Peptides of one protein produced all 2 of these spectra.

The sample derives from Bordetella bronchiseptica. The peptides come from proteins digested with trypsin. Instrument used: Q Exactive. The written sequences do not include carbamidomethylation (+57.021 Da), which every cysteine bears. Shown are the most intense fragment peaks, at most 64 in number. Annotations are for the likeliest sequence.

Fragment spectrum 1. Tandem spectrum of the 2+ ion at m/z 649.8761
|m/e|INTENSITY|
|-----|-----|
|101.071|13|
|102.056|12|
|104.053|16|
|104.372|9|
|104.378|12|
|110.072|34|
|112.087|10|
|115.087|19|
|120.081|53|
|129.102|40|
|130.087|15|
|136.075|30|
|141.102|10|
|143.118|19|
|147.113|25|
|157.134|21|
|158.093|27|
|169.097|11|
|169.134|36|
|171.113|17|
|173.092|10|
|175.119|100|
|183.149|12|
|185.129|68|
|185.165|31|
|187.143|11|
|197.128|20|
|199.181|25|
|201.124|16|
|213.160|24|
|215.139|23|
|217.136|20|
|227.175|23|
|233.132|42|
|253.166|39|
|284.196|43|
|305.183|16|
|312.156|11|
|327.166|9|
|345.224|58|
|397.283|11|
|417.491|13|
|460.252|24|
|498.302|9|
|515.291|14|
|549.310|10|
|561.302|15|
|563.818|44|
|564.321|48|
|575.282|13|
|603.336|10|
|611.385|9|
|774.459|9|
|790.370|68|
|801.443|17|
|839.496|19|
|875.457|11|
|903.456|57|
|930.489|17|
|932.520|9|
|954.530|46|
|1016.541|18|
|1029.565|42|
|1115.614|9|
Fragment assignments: 175.119 y1 | 345.224 y3 | 460.252 y4 | 575.282 y5 | 801.443 y7 | 930.489 y8 | 1029.565 y9 | 515.291 y9 2+ | 498.302 b4 | 611.385 b5 | 839.496 b7 | 954.530 b8 | 158.093 y1-NH3 | 253.166 b2-NH3 | 102.056 E immonium | 112.087 R-NH3 immonium
Assignment: LRVELLDDVAR
Est. probability: 0.99
Probably mixed in: IAVILGGDEVASR (2+, m/z 650.37): 185.129 b2 | 284.196 b3 | 397.283 b4 | 561.302 y5 | 790.370 y8 | 903.456 y9 | 1016.541 y10 | 1115.614 y11

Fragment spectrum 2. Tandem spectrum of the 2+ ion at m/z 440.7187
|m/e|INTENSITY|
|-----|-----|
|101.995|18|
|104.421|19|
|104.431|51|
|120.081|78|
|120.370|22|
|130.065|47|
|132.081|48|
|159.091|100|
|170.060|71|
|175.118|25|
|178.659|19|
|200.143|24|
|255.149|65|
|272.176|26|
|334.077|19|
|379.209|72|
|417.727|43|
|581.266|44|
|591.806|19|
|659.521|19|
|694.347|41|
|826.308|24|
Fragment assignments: 175.118 y1 | 379.209 y3 | 581.266 y5 | 694.347 y6 | 272.176 a2 | 120.081 F immonium | 159.091 W immonium
Assignment: WLSDFGR
Est. probability: 0.99

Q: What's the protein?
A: Homogentisate 1,2-dioxygenase (hmgA, Q7WNZ3).

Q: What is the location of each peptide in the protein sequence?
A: WLSDFGR (79-85), LRVELLDDVAR (183-193).

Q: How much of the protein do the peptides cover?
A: 4% of the protein: 18 of 432 residues.